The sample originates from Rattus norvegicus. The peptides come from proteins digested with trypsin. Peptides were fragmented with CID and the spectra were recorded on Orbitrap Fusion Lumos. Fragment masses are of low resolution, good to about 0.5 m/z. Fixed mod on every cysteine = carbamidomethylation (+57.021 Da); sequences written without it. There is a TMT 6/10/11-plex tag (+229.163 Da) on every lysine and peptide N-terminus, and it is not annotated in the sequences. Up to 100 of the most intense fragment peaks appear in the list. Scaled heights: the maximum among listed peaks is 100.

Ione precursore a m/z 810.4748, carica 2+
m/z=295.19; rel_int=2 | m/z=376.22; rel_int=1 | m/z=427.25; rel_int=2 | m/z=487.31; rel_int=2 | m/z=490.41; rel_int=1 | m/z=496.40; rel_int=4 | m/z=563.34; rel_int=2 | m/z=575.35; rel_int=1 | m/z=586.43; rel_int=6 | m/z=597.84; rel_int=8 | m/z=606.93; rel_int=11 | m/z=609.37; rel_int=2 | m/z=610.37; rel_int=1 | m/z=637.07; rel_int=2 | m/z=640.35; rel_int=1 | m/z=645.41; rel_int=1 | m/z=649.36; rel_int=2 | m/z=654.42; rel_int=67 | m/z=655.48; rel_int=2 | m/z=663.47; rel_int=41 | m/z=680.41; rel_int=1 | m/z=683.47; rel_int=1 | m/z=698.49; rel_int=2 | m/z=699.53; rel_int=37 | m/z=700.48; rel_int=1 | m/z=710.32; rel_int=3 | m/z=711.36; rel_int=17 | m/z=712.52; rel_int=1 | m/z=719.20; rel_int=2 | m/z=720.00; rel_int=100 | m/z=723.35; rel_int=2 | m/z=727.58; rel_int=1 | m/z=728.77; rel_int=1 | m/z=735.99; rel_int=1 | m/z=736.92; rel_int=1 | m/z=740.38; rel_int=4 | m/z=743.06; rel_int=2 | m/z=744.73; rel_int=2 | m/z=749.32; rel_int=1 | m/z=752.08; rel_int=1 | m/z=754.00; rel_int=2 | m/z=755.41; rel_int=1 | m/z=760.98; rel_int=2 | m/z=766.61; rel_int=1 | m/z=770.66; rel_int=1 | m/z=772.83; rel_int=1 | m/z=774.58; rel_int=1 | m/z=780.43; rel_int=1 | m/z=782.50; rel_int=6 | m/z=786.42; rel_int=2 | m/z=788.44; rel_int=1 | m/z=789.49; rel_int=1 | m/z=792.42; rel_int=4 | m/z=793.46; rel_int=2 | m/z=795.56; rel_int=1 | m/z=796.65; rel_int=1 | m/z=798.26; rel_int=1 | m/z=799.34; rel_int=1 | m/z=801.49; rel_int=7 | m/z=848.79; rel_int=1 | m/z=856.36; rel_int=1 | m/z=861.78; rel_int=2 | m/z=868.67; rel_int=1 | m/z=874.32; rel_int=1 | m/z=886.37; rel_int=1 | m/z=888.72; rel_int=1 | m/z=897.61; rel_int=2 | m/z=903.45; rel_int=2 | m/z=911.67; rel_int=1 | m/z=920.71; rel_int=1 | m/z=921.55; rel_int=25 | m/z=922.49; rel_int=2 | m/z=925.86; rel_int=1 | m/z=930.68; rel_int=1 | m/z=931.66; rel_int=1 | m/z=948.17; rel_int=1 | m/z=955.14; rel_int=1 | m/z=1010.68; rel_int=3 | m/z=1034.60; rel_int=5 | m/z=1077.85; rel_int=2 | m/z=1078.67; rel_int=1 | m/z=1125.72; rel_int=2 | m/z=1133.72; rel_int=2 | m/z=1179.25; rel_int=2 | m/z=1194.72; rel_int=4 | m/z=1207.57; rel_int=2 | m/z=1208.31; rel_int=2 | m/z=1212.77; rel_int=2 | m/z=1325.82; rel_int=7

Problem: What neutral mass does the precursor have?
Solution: Evaluating 2 × (m/z − 1.00728) gives 1618.935 Da.

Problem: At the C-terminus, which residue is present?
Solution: That is tyrosine (Y).

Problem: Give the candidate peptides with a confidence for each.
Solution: GTVVIPTLDSLLY (prob. 0.99)

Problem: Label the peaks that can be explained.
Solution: 295.19 [y2 +LY], 921.55 [y8], 1034.60 [y9 +I], 586.43 [b4], 699.53 [b5 +I], 1010.68 [b8 +PTL], 1325.82 [b11 +DSL], 1194.72 [b10-18], 801.49 [p-18^2+], 700.48 [b5 isotope], 922.49 [y8 isotope]

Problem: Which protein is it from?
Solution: Cytochrome P450 2E1 (Cyp2e1, P05182), residues 386 to 398.

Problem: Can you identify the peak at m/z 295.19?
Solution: The peak at m/z 295.19 is assigned to y2, which represents the last 2 residues (LY), charge 1+.